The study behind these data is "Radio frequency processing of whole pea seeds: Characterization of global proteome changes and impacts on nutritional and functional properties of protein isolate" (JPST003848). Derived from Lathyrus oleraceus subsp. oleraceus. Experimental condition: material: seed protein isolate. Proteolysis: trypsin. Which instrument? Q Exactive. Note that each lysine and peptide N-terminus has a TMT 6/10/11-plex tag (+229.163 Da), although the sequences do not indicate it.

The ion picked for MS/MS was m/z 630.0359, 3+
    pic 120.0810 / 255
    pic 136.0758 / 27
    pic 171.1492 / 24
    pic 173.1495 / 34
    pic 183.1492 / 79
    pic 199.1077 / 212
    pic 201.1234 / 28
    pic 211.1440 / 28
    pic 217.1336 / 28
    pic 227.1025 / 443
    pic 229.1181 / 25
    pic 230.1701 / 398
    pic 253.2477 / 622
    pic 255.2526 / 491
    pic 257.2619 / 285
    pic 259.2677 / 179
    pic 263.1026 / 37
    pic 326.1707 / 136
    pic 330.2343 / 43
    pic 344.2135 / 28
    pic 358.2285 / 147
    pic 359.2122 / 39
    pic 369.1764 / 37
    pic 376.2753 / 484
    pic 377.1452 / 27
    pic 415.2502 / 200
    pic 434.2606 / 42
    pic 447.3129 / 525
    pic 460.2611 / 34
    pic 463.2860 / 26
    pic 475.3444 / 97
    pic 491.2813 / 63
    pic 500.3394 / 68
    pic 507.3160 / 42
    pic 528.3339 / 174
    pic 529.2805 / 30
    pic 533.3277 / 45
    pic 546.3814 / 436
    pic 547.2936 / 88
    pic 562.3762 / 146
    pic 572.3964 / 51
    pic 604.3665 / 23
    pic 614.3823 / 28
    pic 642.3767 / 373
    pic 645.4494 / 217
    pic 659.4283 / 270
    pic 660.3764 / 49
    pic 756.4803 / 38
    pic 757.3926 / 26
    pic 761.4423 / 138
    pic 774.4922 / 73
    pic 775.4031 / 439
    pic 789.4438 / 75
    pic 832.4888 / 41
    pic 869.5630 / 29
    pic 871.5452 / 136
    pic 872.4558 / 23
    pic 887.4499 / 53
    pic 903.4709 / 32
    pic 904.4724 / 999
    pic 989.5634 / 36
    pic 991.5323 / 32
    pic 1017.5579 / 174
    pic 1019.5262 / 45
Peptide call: QGLNFDLPEVVAK, probability 99%
Mods: only the fixed ones
Molecular formula: C81[13C]8H144N18[15N]2O24
Theoretical neutral mass: 1887.0871 Da
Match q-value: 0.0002
Neutral mass: 1887.086 Da
Residues the ladder does not order: none
Identified fragments:
- 376.2753: y1
- 447.3129: y2
- 546.3814: y3
- 645.4494: y4
- 774.4922: y5
- 871.5452: y6
- 358.2285: b1
- 415.2502: b2
- 528.3339: b3
- 642.3767: b4
- 789.4438: b5
- 904.4724: b6
- 1017.5579: b7
- 756.4803: y5-H2O
- 887.4499: b6-NH3
- 330.2343: a1
- 500.3394: a3
- 614.3823: a4
- 989.5634: a7
- 183.1492: internal LP-CO
- 199.1077: internal PE-CO
- 201.1234: internal DL-CO
- 211.1440: internal LP
- 227.1025: internal PE
- 229.1181: internal DL
- 263.1026: internal FD
- 326.1707: internal DLP
- 377.1452: internal NFD
- 120.0810: Imm-F
- 230.1701: tag ion